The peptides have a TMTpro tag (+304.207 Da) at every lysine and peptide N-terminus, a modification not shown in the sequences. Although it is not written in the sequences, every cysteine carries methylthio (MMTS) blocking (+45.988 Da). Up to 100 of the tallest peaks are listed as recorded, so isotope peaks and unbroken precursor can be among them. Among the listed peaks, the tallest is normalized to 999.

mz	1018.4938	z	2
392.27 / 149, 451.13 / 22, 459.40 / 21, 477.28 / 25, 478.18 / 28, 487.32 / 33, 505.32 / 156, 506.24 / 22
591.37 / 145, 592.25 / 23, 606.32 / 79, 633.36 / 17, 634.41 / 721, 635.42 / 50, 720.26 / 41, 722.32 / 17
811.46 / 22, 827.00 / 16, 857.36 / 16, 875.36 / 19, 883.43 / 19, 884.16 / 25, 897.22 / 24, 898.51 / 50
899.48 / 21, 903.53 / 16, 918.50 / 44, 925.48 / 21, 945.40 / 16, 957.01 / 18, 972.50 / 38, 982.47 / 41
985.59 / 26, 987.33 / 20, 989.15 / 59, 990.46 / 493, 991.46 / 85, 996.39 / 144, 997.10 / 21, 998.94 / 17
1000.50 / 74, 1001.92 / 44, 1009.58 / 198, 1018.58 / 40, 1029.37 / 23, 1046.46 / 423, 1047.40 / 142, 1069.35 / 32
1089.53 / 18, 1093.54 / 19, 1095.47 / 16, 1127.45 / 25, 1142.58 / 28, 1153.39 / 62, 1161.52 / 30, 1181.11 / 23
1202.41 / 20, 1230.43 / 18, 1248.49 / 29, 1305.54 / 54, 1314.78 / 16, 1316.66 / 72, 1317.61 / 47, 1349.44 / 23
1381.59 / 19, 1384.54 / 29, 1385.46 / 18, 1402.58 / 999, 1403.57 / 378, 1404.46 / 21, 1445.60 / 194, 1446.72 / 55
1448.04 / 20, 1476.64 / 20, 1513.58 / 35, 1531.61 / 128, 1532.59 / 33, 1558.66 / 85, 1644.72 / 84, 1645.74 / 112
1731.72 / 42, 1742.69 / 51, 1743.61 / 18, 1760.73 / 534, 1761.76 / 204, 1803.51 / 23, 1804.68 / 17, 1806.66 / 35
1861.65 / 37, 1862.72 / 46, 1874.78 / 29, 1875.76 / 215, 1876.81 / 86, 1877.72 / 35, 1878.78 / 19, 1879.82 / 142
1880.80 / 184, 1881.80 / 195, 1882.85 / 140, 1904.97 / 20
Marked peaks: [(392.27, "b1"), (477.28, "a2"), (478.18, "y4"), (487.32, "b2-H2O"), (505.32, "b2"), (506.24, "b2 M+1"), (591.37, "y5"), (592.25, "y5 M+1"), (606.32, "a3"), (634.41, "b3"), (635.42, "b3 M+1"), (720.26, "y6"), (972.50, "b7-H2O"), (990.46, "b7"), (991.46, "b7 M+1"), (1009.58, "p-H2O(2+)"), (1029.37, "y8-NH3"), (1046.46, "y8"), (1047.40, "y8 M+1"), (1161.52, "y9"), (1248.49, "y10"), (1305.54, "y11"), (1316.66, "b9"), (1317.61, "b9 M+1"), (1384.54, "y12-H2O"), (1402.58, "y12"), (1403.57, "y12 M+1"), (1445.60, "b10"), (1446.72, "b10 M+1"), (1513.58, "y13-H2O"), (1531.61, "y13"), (1532.59, "y13 M+1"), (1558.66, "b11"), (1644.72, "y14"), (1645.74, "b12"), (1742.69, "b13-H2O"), (1743.61, "b13-H2O M+1"), (1760.73, "b13"), (1761.76, "b13 M+1")]
Putative peptide: SIEPGSDYYELSDTR 99%
Formula: C82[13C]7H135N19[15N]2O33
Mass error: +1.2 ppm
Cleavages seen: 12 of 14
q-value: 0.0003
Protein: Microtubule-associated protein 2 (MAP2, P11137)
Residues the ladder does not order: T14-R15

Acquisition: The biological source of the sample is Homo sapiens. Sample details: strain: neuroblastoma cell line expressing inducible ALK-BirA*; material: cells; extract: streptavidin pull-down of biotinylated proteins. The proteins were cleaved with trypsin. These are CID spectra acquired on Orbitrap Fusion Lumos. MS2 resolution: low (0.5 m/z tolerance).